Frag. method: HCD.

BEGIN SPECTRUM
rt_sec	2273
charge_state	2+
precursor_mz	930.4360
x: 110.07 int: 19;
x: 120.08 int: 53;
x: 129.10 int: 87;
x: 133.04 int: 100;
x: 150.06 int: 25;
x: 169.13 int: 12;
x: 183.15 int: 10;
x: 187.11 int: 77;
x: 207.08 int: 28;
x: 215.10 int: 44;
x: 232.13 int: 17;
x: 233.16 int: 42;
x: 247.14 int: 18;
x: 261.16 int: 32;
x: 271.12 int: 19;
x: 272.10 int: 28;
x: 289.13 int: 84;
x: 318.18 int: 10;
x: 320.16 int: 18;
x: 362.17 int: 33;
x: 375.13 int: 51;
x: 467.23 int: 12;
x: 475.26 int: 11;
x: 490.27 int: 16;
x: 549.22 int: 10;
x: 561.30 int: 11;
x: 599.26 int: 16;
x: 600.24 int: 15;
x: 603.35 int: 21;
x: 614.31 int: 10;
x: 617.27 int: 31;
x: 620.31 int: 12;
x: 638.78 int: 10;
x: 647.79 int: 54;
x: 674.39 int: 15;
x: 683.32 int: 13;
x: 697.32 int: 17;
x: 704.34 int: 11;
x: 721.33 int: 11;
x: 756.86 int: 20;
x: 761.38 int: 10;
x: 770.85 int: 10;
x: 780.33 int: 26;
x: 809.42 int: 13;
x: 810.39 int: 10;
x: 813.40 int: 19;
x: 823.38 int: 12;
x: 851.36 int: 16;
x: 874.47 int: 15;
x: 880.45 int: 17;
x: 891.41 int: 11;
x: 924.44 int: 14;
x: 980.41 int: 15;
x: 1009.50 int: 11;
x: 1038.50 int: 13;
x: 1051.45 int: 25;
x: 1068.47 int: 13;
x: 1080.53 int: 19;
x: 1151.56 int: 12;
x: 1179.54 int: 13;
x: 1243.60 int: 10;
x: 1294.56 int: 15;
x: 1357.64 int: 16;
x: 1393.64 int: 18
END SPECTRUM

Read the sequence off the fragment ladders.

The precursor is at m/z 930.4360, its charge is 2+, and its neutral mass is 1858.857 Da.

From the C-terminus, the y series, with water plus one proton (19.018) as its origin:
y1 150.06: +131.04 = M
y2 207.08: +57.02 = G
y3 320.16: +113.08 = L/I
y4 467.23: +147.07 = F
y? 809.42: +342.19 = a gap, perhaps R + W
y? 880.45: +71.03 = A
y? 1009.50: +129.05 = E
y? 1080.53: +71.03 = A
y? 1243.60: +163.07 = Y
y? 1357.64: +114.04 = N
From the last y ion to the intact peptide (MH+): 502.22 = residues not identified by this step

The b ions, taken from the N-terminus, build up from a proton (1.007):
b2 215.10: +214.09 = a gap, perhaps D + V
b3 375.13: +160.03 = C(+57.02)
b5 617.27: +242.14 = a gap, perhaps E + L/I, or K + N
b6 780.33: +163.06 = Y
b7 851.36: +71.03 = A
b8 980.41: +129.05 = E
b9 1051.45: +71.04 = A
b10 1179.54: +128.09 = K
b11 1294.56: +115.02 = D
b12 1393.64: +99.08 = V

The complement of y 1357.64 lies 128.10 from b 375.13: K

Combined: [214.09 Da]C(+57.02)KNYAEAKDVFLGM. These steps give only the mass of each gap. Each L may be isoleucine.

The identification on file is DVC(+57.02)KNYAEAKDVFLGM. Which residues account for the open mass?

214.09 = DV (calculated 214.095)
Whole peptide: calculated 1858.859 Da, measured 1858.857.

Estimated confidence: high
What each peak is:
- y1+, 150.06
- y2+, 207.08
- y3+, 320.16
- y4+, 467.23
- y7+, 809.42
- y8+, 880.45
- y9+, 1009.50
- y10+, 1080.53
- y11+, 1243.60
- y12+, 1357.64
- y14++, 823.38
- b2+, 215.10
- b3+, 375.13
- b5+, 617.27
- b6+, 780.33
- b7+, 851.36
- b8+, 980.41
- b9+, 1051.45
- b10+, 1179.54
- b11+, 1294.56
- b11++, 647.79
- b12+, 1393.64
- b12++, 697.32
- b13++, 770.85
- b5-H2O+, 599.26
- b5-NH3+, 600.24
- b11-H2O++, 638.78
- a2+, 187.11
- internal FL-CO, 233.16
- internal VF, 247.14
- internal FL, 261.16
- internal C(+57.02)K, 289.13
- internal FLG, 318.18
- internal DVF, 362.17
- internal DVFL, 475.26
- internal KDVF, 490.27
- F immonium, 120.08
- C(cam) immonium, 133.04